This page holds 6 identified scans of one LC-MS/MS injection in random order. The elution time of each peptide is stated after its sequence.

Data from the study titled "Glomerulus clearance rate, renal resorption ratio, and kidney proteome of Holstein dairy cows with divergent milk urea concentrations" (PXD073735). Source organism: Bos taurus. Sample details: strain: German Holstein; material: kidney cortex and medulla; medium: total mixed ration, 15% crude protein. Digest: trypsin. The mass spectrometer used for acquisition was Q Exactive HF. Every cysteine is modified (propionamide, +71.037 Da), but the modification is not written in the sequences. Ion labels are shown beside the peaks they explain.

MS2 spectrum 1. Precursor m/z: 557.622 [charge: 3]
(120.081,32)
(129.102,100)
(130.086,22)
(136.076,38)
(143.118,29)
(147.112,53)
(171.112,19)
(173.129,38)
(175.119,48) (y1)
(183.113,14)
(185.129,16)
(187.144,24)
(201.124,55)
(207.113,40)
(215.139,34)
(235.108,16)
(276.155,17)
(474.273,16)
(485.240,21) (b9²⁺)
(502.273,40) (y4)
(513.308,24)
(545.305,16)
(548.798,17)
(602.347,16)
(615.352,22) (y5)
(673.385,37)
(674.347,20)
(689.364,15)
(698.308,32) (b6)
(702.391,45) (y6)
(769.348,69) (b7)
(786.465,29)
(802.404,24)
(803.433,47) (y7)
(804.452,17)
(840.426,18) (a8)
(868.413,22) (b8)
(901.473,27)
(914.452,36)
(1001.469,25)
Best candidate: VDRPDDAVTSLQQAR 99%
RT: 37.9 min

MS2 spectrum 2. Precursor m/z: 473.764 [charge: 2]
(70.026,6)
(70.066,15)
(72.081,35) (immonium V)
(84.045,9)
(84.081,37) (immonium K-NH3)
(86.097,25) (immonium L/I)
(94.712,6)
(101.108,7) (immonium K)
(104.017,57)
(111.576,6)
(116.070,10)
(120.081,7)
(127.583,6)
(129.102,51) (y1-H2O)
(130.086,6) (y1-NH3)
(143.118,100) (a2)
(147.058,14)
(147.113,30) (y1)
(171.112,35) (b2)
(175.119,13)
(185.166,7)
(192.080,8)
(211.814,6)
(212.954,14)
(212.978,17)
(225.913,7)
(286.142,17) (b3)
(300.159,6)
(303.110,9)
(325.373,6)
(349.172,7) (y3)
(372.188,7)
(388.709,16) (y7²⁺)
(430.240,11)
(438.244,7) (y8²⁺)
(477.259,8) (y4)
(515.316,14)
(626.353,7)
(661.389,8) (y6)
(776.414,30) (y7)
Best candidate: AVDALKSDK 99%
RT: 12.8 min

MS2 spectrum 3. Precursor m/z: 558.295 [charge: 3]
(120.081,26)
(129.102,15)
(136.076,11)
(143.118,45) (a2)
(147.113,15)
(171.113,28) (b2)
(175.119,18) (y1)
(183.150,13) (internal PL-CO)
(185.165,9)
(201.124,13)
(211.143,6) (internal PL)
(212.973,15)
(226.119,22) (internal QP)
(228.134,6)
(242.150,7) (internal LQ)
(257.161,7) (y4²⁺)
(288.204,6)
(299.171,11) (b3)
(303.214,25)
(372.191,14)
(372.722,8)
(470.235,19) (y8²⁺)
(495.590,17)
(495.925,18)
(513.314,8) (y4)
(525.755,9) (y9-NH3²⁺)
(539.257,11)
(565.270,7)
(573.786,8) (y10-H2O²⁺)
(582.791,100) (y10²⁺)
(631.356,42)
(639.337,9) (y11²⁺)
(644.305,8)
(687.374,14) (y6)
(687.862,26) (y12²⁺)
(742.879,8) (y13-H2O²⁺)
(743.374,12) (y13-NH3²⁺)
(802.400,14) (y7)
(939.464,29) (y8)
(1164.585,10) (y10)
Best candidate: GLQPLPQHDSSPLQR 99%
RT: 37.3 min

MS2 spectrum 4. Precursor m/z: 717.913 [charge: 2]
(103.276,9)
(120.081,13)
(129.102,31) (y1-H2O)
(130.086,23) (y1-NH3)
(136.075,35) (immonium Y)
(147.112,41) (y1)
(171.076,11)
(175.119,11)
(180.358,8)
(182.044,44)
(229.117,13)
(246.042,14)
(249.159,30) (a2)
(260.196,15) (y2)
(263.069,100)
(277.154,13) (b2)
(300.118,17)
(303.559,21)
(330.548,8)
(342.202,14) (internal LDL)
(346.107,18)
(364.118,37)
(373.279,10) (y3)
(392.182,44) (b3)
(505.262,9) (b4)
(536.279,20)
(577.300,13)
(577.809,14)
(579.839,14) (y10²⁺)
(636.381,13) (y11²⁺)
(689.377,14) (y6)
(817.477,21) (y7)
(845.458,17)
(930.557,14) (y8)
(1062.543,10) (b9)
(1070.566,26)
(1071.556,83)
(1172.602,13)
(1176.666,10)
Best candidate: YLDLLKDSNLIK 99%
RT: 67.5 min

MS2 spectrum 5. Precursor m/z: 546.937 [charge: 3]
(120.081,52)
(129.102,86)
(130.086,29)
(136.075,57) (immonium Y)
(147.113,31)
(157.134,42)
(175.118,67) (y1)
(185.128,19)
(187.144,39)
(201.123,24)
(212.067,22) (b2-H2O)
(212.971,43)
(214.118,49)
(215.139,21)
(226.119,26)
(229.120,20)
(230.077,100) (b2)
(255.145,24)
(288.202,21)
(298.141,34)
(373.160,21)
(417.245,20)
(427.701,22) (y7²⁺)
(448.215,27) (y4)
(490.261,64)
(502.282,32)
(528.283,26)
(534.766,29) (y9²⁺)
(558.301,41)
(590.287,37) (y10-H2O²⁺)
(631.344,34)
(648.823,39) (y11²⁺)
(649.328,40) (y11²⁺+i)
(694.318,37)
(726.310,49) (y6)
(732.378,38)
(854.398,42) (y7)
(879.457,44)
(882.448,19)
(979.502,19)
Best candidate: DNIVETIKYDGTDR 99%
RT: 48.8 min

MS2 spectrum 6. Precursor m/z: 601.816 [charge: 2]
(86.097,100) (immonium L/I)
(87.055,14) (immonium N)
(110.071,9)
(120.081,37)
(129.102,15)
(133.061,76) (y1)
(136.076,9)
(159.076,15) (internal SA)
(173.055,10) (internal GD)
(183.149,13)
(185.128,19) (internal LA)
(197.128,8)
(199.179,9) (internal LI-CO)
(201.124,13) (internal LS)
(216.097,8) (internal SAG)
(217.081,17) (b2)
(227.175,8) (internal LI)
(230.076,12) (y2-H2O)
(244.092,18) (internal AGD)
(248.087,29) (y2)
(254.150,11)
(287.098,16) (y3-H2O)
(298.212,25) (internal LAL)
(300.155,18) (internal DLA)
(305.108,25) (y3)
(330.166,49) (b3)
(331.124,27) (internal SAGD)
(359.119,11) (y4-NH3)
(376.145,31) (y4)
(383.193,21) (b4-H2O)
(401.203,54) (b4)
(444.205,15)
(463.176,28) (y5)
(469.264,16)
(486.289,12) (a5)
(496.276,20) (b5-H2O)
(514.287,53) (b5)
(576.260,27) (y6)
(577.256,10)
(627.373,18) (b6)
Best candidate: TDLALILSAGDN 99%
RT: 81.4 min